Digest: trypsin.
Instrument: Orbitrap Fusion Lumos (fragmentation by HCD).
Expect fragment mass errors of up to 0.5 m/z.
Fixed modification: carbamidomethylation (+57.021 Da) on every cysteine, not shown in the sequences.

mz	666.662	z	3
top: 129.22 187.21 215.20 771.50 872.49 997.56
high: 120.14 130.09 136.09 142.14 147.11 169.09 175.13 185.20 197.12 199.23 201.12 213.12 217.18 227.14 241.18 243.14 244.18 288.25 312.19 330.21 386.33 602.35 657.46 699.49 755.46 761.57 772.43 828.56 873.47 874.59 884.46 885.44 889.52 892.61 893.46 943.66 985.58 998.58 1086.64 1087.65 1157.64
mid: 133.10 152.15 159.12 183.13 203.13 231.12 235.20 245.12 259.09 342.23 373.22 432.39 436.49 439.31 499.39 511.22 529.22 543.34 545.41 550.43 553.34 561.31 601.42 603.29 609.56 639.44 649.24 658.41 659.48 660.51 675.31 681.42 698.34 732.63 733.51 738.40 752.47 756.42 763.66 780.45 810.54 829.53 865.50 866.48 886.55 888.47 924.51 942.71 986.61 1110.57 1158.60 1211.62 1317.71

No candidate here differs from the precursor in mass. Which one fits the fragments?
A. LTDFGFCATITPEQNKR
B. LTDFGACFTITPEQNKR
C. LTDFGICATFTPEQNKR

Candidate A. Matched b and y ions: 20 for A, 16 for B and 13 for C.

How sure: confident
Marked peaks: 120.14: Imm-F | 152.15: y2^2 | 175.13: y1 | 187.21: a2 | 197.12: b2-H2O | 215.20: b2 | 312.19: b3-H2O | 330.21: b3 | 545.41: y4 | 659.48: y11^2 | 681.42: b6 | 761.57: y13^2 | 771.50: y6 | 772.43: y6 isotope | 872.49: y7 | 873.47: y7 isotope | 892.61: y15^2 | 985.58: y8 | 986.61: y8 isotope | 1086.64: y9 | 1087.65: y9 isotope | 1157.64: y10 | 1158.60: y10 isotope | 1317.71: y11